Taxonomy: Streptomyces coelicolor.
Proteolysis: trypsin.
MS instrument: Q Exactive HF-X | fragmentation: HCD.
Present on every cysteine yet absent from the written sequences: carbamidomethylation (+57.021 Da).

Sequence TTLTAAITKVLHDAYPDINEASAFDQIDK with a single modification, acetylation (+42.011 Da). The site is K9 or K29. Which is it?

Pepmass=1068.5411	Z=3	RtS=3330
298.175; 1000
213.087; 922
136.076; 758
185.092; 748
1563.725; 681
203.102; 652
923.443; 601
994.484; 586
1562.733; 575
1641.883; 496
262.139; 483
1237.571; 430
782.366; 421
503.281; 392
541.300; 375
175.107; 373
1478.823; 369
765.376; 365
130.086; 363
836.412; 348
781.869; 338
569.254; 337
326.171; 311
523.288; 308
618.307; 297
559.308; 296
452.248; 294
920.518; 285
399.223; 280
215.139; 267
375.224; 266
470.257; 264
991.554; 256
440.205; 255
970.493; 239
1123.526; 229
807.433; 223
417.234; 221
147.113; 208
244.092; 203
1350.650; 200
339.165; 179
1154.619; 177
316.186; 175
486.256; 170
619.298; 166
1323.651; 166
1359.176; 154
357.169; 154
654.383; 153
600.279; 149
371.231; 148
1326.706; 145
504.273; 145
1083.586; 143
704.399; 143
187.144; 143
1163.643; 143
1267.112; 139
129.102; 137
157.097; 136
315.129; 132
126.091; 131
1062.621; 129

Fits K9, not K29: y(8) at 923.443, y(9) at 994.484 and y(14) at 1562.733. With the modification at K9, the peptide reads TTLTAAITK(ac)VLHDAYPDINEASAFDQIDK.

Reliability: almost certain, 99%
Identified fragments:
ion	m/z
y(1)	147.113
y(2)	262.139
y(3)	375.224
y(4)	503.281
y(5)	618.307
y(6)	765.376
y(7)	836.412
y(8)	923.443
y(9)	994.484
y(10)	1123.526
y(11)	1237.571
y(12)	1350.650
y(14)	1562.733
y(14)^2	781.869
b(2)	203.102
b(3)	316.186
b(4)	417.234
b(6)	559.308
b(13)^2	704.399
b(14)	1478.823
b(15)	1641.883
y(1)-H2O	129.102
y(1)-NH3	130.086
y(4)-NH3	486.256
b(2)-H2O	185.092
b(3)-H2O	298.175
b(4)-H2O	399.223
b(5)-H2O	470.257
b(6)-H2O	541.300
b(7)-H2O	654.383
a(2)	175.107
int TL-CO	187.144
int PD	213.087
int TL	215.139
int NE	244.092
int NEA	315.129
int PDI	326.171
int TK(ac)V	371.231
int PDINE	569.254
imm K(ac)-NH3	126.091
imm Y	136.076
y(14)^2 iso1	782.366
y(14) iso1	1563.725